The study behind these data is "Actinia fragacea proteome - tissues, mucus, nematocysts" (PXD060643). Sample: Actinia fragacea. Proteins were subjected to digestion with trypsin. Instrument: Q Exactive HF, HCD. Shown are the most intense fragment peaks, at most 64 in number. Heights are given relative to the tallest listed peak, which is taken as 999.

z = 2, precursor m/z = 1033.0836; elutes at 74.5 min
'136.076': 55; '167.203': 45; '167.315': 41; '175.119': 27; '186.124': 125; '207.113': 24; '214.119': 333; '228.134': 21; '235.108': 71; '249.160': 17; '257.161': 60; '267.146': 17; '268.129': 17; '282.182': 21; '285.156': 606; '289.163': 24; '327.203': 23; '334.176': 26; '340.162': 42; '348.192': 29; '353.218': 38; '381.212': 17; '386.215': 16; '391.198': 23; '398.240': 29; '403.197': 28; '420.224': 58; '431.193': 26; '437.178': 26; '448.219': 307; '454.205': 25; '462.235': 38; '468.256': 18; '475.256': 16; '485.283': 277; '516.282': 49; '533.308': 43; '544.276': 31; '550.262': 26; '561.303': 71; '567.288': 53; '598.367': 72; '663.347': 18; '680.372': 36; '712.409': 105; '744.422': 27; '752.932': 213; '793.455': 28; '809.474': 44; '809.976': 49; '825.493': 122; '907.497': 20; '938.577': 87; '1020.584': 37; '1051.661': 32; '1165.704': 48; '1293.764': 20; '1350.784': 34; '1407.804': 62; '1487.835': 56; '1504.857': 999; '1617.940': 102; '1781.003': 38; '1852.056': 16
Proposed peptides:
1. NVAYLPGGQNLLLNLPVNR	0.99
Modified residues: none
Calculated monoisotopic mass: 2064.1480 Da
Precursor error: +2.2 ppm
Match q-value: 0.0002
Measured neutral mass: 2064.153 Da
Stretches of unproven order: N1-V2, P16-V17
Peaks accounted for:
ion	m/z
Imm-Y	136.076
y1	175.119
a2	186.124
internal AY-CO	207.113
b2	214.119
internal NL	228.134
internal AY	235.108
a3	257.161
b3-H2O	267.146
b3-NH3	268.129
b3	285.156
y2	289.163
internal VAY	334.176
internal PGGQ	340.162
internal AYL	348.192
a4	420.224
b4-NH3	431.193
b4	448.219
internal PGGQN	454.205
y4-NH3	468.256
y4	485.283
a5	533.308
b5-NH3	544.276
b5	561.303
internal PGGQNL	567.288
y5	598.367
y6	712.409
y14-NH3(2+)	744.422
y14(2+)	752.932
y15(2+)	809.474
y15(2+)+i	809.976
y7	825.493
y8	938.577
y9	1051.661
y10	1165.704
y11	1293.764
y12	1350.784
y13	1407.804
y14-NH3	1487.835
y14	1504.857
y15	1617.940
y16	1781.003
y17	1852.056